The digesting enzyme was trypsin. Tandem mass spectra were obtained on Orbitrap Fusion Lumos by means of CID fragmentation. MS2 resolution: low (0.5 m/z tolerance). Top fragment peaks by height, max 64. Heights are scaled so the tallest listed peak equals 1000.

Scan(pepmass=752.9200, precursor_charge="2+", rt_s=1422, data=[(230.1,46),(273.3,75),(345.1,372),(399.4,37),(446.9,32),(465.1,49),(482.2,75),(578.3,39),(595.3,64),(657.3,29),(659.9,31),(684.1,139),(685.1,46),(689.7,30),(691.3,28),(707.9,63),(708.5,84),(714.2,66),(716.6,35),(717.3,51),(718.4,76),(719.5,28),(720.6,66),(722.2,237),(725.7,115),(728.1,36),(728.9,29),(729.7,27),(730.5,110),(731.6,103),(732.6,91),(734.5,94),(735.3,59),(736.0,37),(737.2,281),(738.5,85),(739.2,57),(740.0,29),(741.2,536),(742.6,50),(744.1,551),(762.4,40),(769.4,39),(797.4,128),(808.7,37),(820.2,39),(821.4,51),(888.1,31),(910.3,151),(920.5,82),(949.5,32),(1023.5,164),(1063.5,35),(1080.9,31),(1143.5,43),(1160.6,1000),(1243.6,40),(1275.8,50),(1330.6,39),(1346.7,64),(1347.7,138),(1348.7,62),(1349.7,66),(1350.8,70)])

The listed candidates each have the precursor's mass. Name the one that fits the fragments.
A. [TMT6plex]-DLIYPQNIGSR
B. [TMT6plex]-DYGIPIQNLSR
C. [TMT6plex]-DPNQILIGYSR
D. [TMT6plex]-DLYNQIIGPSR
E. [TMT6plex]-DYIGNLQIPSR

Choice C, [TMT6plex]-DPNQILIGYSR. Looking at matched b and y ions, we get 6 for A, 6 for B, 15 for C, 5 for D and 4 for E.

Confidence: 99%
Fragment ions: 345.1 [b1], 465.1 [y4-NH3], 482.2 [y4], 578.3 [y5-NH3], 595.3 [y5], 684.1 [b4], 685.1 [b4 isotope], 691.3 [y6-NH3], 708.5 [y6], 744.1 [p-H2O++], 769.4 [a5], 797.4 [b5], 821.4 [y7], 910.3 [b6], 949.5 [y8], 1023.5 [b7], 1143.5 [y10-NH3], 1160.6 [y10], 1243.6 [b9], 1330.6 [b10]